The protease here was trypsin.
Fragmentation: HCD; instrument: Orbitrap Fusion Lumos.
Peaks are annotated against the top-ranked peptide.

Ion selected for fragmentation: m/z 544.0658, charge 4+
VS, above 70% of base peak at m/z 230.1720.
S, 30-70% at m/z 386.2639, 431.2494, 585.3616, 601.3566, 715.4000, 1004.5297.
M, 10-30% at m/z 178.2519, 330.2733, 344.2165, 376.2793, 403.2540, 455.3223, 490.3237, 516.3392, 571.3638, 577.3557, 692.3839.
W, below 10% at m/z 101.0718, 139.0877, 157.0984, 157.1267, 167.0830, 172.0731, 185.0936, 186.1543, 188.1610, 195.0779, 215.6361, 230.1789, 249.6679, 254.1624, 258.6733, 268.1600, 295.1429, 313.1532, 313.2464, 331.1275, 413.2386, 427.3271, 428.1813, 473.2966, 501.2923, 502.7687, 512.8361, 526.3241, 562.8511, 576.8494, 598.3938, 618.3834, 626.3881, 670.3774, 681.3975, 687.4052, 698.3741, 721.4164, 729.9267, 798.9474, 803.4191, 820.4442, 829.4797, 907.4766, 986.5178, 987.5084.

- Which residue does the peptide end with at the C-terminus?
  Lysine (K)

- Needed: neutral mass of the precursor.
  Taking the proton mass 1.00728 off the m/z and then multiplying by 4 gives 2172.234 Da.

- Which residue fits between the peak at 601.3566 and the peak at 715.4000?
  The separation is 114.0434, consistent with asparagine (N) at residue mass 114.0429.

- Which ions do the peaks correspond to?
  m/z 376.2793: y1 +K(+229.16)
m/z 490.3237: y2 +N
m/z 577.3557: y3 +S
m/z 692.3839: y4 +D
m/z 820.4442: y5 +Q
m/z 907.4766: y6 +S
m/z 1004.5297: y7 +P
m/z 502.7687: y7++
m/z 681.3975: y8++ +K(+229.16)
m/z 729.9267: y9++ +P
m/z 344.2165: b1 +(+229.16)-N
m/z 431.2494: b2 +S
m/z 601.3566: b4 +IG
m/z 715.4000: b5 +N
m/z 585.3616: b7++ +PK(+229.16)
m/z 798.9474: b11++
m/z 473.2966: y2-NH3
m/z 803.4191: y5-NH3
m/z 986.5178: y7-H2O
m/z 987.5084: y7-NH3
m/z 721.4164: y9-NH3++
m/z 413.2386: b2-H2O
m/z 526.3241: b3-H2O
m/z 698.3741: b5-NH3
m/z 576.8494: b7-NH3++
m/z 403.2540: a2
m/z 516.3392: a3
m/z 687.4052: a5
m/z 157.0984: internal PS-CO
m/z 167.0830: internal PS-H2O
m/z 172.0731: internal GN
m/z 185.0936: internal PS
m/z 295.1429: internal PSQ-H2O
m/z 313.1532: internal PSQ
m/z 331.1275: internal SQD
m/z 427.3271: internal PK(+229.16)-CO
m/z 428.1813: internal PSQD
m/z 455.3223: internal PK(+229.16)
m/z 626.3881: internal GNPK(+229.16)
m/z 101.0718: imm. Q
m/z 230.1720: intact tag

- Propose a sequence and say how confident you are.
  (+229.16)-NSIGNPK(+229.16)PSQDSNK(+229.16) 0.99

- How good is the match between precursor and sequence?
  Calculated m/z 544.0600 implies an error of +10.7 ppm.